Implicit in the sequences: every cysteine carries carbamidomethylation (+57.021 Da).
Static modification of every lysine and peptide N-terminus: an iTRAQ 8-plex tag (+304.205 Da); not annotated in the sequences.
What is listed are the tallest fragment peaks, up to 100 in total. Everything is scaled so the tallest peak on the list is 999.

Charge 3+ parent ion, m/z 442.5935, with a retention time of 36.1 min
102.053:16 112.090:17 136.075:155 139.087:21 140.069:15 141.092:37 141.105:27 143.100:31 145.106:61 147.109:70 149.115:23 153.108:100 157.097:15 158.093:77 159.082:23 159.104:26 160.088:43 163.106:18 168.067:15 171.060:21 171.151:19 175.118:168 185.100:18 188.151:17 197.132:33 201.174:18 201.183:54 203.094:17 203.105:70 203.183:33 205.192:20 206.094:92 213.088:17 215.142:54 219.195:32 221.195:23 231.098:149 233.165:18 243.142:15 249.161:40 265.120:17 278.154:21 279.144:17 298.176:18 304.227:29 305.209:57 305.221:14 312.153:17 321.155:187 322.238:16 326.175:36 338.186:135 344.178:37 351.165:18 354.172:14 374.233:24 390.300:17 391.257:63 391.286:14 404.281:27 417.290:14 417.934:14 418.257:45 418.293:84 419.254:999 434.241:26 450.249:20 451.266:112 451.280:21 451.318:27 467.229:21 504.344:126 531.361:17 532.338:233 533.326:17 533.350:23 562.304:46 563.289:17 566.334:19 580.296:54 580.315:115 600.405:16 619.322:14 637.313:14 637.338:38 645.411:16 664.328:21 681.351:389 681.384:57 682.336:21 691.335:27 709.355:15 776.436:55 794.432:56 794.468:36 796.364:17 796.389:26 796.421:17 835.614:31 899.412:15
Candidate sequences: {"NILTEIYR": "99%"}
Mods: only the fixed ones
Calculated monoisotopic mass: 1324.7658 Da
Explained intensity: 60%
Precursor neutral mass: 1324.759 Da
Assigned peaks:
  136.075 immonium Y
  158.093 y1-NH3
  175.118 y1
  213.088 internal-TE-H2O
  231.098 internal-TE
  305.209 cleaved tag
  321.155 y2-NH3
  338.186 y2
  344.178 internal-LTE
  391.257 a1
  419.254 b1
  434.241 y3-NH3
  451.266 y3
  504.344 a2
  532.338 b2
  562.304 y4-H2O
  563.289 y4-NH3
  580.315 y4
  645.411 b3
  664.328 y5-NH3
  681.351 y5
  776.436 y6-H2O
  794.432 y6

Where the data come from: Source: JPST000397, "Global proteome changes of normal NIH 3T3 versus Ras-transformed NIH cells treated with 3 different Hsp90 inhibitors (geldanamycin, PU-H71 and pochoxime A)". The sample originates from Mus musculus. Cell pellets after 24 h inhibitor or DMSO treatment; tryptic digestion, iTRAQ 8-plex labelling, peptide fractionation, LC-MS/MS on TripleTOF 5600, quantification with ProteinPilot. The peptides result from digestion with trypsin. The instrument in this experiment was TripleTOF 5600.